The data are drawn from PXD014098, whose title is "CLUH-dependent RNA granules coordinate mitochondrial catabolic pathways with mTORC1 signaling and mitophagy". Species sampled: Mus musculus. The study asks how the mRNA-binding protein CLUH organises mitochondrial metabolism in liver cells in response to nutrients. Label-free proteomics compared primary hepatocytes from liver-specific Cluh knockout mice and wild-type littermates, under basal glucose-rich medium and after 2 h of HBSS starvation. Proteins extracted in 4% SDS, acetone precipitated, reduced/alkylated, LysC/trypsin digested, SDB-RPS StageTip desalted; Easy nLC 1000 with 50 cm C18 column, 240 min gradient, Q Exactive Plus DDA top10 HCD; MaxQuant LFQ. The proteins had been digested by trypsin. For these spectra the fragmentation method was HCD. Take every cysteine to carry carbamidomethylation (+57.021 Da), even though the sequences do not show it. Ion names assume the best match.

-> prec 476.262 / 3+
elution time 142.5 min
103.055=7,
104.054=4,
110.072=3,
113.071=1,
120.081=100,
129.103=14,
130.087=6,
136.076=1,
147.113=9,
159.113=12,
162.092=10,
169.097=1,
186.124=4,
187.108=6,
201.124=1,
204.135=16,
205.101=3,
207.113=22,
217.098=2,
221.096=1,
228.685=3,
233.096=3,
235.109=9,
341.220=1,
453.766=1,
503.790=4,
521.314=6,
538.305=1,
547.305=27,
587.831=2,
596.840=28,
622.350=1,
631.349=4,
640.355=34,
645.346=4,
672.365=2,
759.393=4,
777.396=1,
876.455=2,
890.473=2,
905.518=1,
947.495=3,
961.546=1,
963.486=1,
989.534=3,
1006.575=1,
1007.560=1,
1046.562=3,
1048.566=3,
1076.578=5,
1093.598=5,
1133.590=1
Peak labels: F immonium (120.08); y1-H2O+ (129.10); y1-NH3+ (130.09); y1+ (147.11); y3++ (159.11); y2-H2O+ (186.12); y2-NH3+ (187.11); y2+ (204.14); a2+ (207.11); b2-H2O+ (217.10); b2+ (235.11); y9++ (503.79); y5+ (521.31); y10-H2O++ (538.31); y10++ (547.31); y11-H2O++ (587.83); y11++ (596.84); y12-H2O++ (631.35); y12++ (640.36); y8+ (905.52); y9+ (1006.58); y10-NH3+ (1076.58); y10+ (1093.60)
Proposed peptide: FSVSTLRDFGLGK
Estimated confidence: high, 99%
Theoretical neutral mass: 1425.7616 Da | Bond coverage: 9 of 12 | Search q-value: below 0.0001 | Organism: Mus musculus | Neutral mass: 1425.764 Da